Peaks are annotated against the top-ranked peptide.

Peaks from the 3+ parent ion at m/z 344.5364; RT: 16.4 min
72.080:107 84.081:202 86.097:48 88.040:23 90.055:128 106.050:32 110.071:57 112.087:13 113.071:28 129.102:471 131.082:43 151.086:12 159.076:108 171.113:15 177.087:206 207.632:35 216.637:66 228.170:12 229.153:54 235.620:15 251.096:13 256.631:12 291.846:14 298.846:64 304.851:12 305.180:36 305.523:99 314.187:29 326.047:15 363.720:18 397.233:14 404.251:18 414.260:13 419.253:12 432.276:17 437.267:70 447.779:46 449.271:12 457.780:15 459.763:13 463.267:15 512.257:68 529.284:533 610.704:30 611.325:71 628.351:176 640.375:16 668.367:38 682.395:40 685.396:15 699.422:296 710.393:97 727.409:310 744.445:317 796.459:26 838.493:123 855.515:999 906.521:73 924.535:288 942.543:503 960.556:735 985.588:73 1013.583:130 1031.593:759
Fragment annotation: y1 +A 90.06, y2 +S 177.09, y3 +K 305.18, y4 +V 404.25, b3 +RTR 414.26, b3²⁺ 207.63, b4 +D 529.28, b5 +V 628.35, b6 +V 727.41, b7 +K 855.52, b8 +S 942.54, y2-H2O 159.08, b3-NH3 397.23, b4-NH3 512.26, b4-NH3²⁺ 256.63, b5-NH3 611.33, b6-NH3 710.39, b7-NH3 838.49, b7-H2O²⁺ 419.25, b8-H2O 924.54, b8-NH3²⁺ 463.27, a6 699.42, parent 1031.59, internal-VK 228.17, V immonium 72.08, K-NH3 immonium 84.08, D immonium 88.04, R-NH3 immonium 112.09
Putative peptide: RTRDVVKSA (confidence 99%)
Mass error: -0.9 ppm
Bonds covered: 6 of 8
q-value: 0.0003
Neutral mass: 1030.587 Da
Order not shown by the fragments: R1-R3

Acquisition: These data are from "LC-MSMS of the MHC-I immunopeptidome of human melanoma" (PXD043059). In terms of species, the sample is from Homo sapiens. Conditions of this sample: extract: MHC class I immunoprecipitated peptides. Protease: none. Mass spectrometer used: orbitrap.